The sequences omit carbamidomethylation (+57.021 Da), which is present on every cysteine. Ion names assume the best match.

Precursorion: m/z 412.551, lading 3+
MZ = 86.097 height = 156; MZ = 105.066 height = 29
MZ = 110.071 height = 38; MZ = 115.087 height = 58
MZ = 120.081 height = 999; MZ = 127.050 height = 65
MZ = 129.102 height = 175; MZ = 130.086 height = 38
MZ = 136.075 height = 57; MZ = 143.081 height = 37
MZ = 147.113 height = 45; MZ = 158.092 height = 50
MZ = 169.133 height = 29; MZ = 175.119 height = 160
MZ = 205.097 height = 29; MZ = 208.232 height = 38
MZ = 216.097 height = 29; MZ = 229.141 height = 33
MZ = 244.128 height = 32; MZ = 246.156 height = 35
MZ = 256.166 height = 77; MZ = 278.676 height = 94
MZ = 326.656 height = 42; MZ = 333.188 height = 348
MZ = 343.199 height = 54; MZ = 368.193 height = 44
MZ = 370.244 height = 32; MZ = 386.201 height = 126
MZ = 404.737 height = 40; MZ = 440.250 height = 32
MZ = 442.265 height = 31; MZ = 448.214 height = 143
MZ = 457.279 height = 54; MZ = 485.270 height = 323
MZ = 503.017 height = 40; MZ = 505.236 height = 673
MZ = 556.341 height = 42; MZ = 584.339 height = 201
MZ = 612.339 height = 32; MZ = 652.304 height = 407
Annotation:
ion	m/z
y1	175.119
y2	246.156
y3	333.188
y4	448.214
y5	505.236
y6	652.304
y6^2	326.656
b2	143.081
b4	386.201
b5	485.270
b6	584.339
y1-17	158.092
y4-17^2	216.097
b4-18	368.193
a2	115.087
a5	457.279
a6	556.341
internal-FG	205.097
internal-KD	244.128
internal-KDV	343.199
internal-KDVV	442.265
F immonium	120.081
Rank 1: AAKDVVFGDSAR [0.99]
Modifications: none; Bonds covered: 9 of 11; Observed mass: 1234.631 Da

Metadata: The origin of the sample is Burkholderia sp. H5.7(2011). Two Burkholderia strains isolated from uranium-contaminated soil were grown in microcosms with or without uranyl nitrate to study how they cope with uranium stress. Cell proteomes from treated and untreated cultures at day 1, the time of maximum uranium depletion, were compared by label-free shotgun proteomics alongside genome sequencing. Conditions of this sample: strain: SRS-46; genome: SAMN08567954; material: cells; treatment: uranyl nitrate; dose: 1000 µM uranium; time: 1 day; medium: 4 M medium with 0.04% yeast extract. The digesting enzyme was trypsin. The instrument was Q Exactive.